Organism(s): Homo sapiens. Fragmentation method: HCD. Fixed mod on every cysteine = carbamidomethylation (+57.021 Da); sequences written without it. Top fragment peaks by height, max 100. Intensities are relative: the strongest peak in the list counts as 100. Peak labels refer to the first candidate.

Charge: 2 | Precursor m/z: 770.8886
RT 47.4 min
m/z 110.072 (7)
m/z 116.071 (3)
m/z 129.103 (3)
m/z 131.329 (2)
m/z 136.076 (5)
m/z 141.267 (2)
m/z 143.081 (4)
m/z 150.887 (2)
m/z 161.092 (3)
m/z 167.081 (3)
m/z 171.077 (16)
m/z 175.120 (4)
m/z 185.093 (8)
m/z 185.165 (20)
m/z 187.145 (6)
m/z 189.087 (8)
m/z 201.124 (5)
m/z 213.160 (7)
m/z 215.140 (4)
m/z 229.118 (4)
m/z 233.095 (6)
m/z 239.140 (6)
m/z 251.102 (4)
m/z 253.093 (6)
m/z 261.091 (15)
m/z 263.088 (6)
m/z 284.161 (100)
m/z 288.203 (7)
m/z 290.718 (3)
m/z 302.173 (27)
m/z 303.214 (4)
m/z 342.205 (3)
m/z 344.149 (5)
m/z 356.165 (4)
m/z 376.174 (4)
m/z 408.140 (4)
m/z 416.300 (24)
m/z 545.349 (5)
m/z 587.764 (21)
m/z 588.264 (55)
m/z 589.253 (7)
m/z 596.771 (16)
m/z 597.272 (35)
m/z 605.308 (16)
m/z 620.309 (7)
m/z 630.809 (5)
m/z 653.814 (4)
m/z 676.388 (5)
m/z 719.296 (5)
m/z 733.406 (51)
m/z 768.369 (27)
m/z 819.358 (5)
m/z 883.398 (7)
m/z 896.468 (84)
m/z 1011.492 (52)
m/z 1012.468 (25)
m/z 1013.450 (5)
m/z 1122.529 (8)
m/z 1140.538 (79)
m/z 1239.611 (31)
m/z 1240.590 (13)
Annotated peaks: 303.214 [y2 +RK], 416.300 [y3 +L], 545.349 [y4 +E], 676.388 [y5 +M], 733.406 [y6 +G], 896.468 [y7 +Y], 1011.492 [y8 +D], 1140.538 [y9 +E], 1239.611 [y10 +V], 620.309 [y10^2], 189.087 [b2 +ST], 302.173 [b3 +L], 129.103 [y1-H2O], 1122.529 [y9-H2O], 171.077 [b2-H2O], 284.161 [b3-H2O], 161.092 [a2], 185.165 [internal LV-CO], 187.145 [internal TL-CO], 201.124 [internal VE-CO], 213.160 [internal LV], 215.140 [internal TL], 229.118 [internal VE], 233.095 [internal ME-CO], 261.091 [internal ME], 342.205 [internal LVE], 344.149 [internal VED], 408.140 [internal EDY], 136.076 [imm. Y]
Best candidate: STLVEDYGMELRK, 99%
Modified residues: none; Molecular formula: C66H109N17O23S; Calculated monoisotopic mass: 1539.7603 Da; Mass error: +1.5 ppm; Bond coverage: 10 of 12; Source protein: 26S proteasome non-ATPase regulatory subunit 12 (PSMD12, O00232); Location: 318-330; Observed mass: 1539.763 Da